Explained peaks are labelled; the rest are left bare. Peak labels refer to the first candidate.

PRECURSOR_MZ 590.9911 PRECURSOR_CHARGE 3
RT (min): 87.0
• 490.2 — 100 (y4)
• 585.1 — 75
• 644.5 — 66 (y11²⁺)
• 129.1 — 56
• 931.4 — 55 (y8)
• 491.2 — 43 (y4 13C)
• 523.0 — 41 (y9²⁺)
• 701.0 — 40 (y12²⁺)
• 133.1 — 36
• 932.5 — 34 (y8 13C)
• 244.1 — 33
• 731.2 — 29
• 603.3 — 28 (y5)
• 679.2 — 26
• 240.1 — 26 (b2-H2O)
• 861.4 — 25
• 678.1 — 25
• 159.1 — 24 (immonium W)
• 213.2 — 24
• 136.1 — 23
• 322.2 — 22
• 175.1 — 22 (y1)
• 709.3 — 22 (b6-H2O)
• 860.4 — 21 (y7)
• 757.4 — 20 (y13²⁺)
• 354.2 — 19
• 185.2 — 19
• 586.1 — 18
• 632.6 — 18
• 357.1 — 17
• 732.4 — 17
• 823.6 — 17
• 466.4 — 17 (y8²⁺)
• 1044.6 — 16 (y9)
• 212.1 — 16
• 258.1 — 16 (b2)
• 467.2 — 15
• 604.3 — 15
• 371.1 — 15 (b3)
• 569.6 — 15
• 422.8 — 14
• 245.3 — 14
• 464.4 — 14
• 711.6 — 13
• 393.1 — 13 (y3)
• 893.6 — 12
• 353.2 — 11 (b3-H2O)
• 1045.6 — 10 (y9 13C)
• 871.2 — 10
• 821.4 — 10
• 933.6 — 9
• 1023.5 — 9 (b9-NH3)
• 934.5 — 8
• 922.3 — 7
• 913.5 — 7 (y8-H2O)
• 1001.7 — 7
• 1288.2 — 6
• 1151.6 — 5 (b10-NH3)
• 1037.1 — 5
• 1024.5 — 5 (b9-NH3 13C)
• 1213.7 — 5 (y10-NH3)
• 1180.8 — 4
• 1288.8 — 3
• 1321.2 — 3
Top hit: QELLGWLAEKLPSMR, firm
Mods: none
Formula: C80H131N21O22S
Precursor neutral mass: 1769.951 Da
Stretches of unproven order: Q1-E2, G5-W6, E9-K10, S13-M14

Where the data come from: In terms of species, the sample is from Xenopus laevis. The digesting enzyme was trypsin. Fragmentation was carried out by HCD, with Orbitrap Fusion as the instrument. Fragment m/z values are accurate only to about 0.5.